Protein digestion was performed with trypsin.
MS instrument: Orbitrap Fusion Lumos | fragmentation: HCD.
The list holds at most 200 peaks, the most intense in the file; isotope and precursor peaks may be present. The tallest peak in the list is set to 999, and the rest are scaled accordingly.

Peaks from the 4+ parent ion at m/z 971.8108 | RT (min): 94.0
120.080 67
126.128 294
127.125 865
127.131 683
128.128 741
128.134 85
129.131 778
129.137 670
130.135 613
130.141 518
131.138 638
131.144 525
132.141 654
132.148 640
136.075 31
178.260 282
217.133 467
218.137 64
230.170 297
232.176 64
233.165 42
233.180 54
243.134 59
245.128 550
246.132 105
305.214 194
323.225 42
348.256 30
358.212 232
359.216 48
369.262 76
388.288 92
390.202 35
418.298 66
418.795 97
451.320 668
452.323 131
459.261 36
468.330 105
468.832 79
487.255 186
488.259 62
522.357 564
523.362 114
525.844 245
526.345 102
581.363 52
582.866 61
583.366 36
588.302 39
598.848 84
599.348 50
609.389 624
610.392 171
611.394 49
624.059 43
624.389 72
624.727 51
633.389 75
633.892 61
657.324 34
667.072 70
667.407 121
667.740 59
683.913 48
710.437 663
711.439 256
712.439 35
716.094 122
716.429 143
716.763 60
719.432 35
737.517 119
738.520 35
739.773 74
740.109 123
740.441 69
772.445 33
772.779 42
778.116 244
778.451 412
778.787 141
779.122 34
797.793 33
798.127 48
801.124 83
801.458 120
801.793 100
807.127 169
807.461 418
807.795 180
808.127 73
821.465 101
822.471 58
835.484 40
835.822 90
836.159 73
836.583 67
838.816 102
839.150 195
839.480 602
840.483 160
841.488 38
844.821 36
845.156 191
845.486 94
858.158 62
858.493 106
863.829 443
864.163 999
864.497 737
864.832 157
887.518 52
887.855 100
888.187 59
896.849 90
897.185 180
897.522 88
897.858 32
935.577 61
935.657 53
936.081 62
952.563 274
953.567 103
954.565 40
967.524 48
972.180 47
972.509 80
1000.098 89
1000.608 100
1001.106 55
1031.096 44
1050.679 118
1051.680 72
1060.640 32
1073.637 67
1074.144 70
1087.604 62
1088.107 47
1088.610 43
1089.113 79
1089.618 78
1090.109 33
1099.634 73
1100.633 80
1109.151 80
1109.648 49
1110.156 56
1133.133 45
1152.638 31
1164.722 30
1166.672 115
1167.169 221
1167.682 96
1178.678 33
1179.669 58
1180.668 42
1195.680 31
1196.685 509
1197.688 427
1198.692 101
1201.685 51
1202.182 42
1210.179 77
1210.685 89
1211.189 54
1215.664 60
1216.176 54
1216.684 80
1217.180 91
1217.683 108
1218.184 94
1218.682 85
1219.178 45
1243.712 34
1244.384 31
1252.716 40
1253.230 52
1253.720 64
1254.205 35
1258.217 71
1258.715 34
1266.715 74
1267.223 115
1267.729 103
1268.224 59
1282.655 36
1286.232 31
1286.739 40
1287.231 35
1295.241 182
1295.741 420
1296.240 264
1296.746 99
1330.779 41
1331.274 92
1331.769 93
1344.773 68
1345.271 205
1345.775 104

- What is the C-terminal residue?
  Lysine, i.e. K.

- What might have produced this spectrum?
  [+304.2071]-K[+304.2071]VVDNTTAK[+304.2071]EFADSLGVPFLETSAK[+304.2071]
Match confidence: 99%

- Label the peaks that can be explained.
  - 120.080: imm(F)
- 126.128: reporter
- 127.125: reporter
- 127.131: reporter
- 128.128: reporter
- 128.134: reporter
- 129.131: reporter
- 129.137: reporter
- 130.135: reporter
- 130.141: reporter
- 131.138: reporter
- 131.144: reporter
- 132.141: reporter
- 132.148: reporter
- 217.133: internal PF-CO
- 218.137: internal PF-CO isotope
- 243.134: internal LE
- 245.128: internal PF
- 246.132: internal PF isotope
- 305.214: cleaved tag
- 358.212: internal PFL
- 359.216: internal PFL isotope
- 369.262: b1++
- 390.202: internal FLE
- 418.795: b2++
- 451.320: y1+
- 452.323: y1+ isotope
- 468.330: b3++
- 468.832: b3++ isotope
- 487.255: internal PFLE
- 488.259: internal PFLE isotope
- 522.357: y2+
- 523.362: y2+ isotope
- 525.844: b4++
- 526.345: b4++ isotope
- 582.866: b5++
- 583.366: b5++ isotope
- 588.302: internal PFLET
- 598.848: y8++
- 599.348: y8++ isotope
- 609.389: y3+
- 610.392: y3+ isotope
- 611.394: y3+ 2nd isotope
- 624.059: b9+++
- 624.389: b6-H2O++
- 633.389: b6++
- 633.892: b6++ isotope
- 667.072: b10+++
- 667.407: b10+++ isotope
- 667.740: b10+++ 2nd isotope
- 683.913: b7++
- 710.437: y4+
- 711.439: y4+ isotope
- 712.439: y4+ 2nd isotope
- 716.094: b11+++
- 716.429: b11+++ isotope
- 716.763: b11+++ 2nd isotope
- 719.432: b8++
- 737.517: b1+
- 738.520: b1+ isotope
- 739.773: b12+++
- 740.109: b12+++ isotope
- 740.441: b12+++ 2nd isotope
- 778.116: b13+++
- 778.451: b13+++ isotope
- 778.787: b13+++ 2nd isotope
- 779.122: b13+++ 3rd isotope
- 807.127: b14+++
- 807.461: b14+++ isotope
- 807.795: b14+++ 2nd isotope
- 808.127: b14+++ 3rd isotope
- 821.465: y5-H2O+
- 822.471: y5-H2O+ isotope
- 836.583: b2+
- 839.480: y5+
- 840.483: y5+ isotope
- 841.488: y5+ 2nd isotope
- 844.821: b15+++
- 863.829: b16+++
- 864.163: b16+++ isotope
- 864.497: b16+++ 2nd isotope
- 864.832: b16+++ 3rd isotope
- 896.849: b17+++
- 897.185: b17+++ isotope
- 897.522: b17+++ 2nd isotope
- 897.858: b17+++ 3rd isotope
- 935.577: b9++
- 935.657: b3+
- 936.081: b9++ isotope
- 952.563: y6+
- 953.567: y6+ isotope
- 954.565: y6+ 2nd isotope
- 1000.098: b10++
- 1000.608: b10++ isotope
- 1001.106: b10++ 2nd isotope
- 1050.679: b4+
- 1051.680: b4+ isotope
- 1073.637: b11++
- 1074.144: b11++ isotope
- 1099.634: y7+
- 1100.633: y7+ isotope
- 1109.151: b12++
- 1109.648: b12++ isotope
- 1110.156: b12++ 2nd isotope
- 1164.722: b5+
- 1166.672: b13++
- 1167.169: b13++ isotope
- 1178.678: y8-H2O+
- 1179.669: y8-NH3+
- 1180.668: y8-NH3+ isotope
- 1196.685: y8+
- 1197.688: y8+ isotope
- 1198.692: y8+ 2nd isotope
- 1210.179: b14++
- 1210.685: b14++ isotope
- 1211.189: b14++ 2nd isotope
- 1215.664: y17-NH3++
- 1216.176: y17-NH3++ isotope
- 1216.684: y17-NH3++ 2nd isotope
- 1217.180: y17-NH3++ 3rd isotope
- 1258.217: b15-NH3++
- 1258.715: b15-NH3++ isotope
- 1286.232: b16-H2O++
- 1286.739: b16-H2O++ isotope
- 1287.231: b16-H2O++ 2nd isotope
- 1295.241: b16++
- 1295.741: y9+
- 1296.746: y9+ isotope
- 1344.773: b17++
- 1345.271: b17++ isotope
- 1345.775: b17++ 2nd isotope

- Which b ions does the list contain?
  b1, b2, b3, b4, b5, b6, b7, b8, b9, b10, b11, b12, b13, b14, b15, b16 and b17.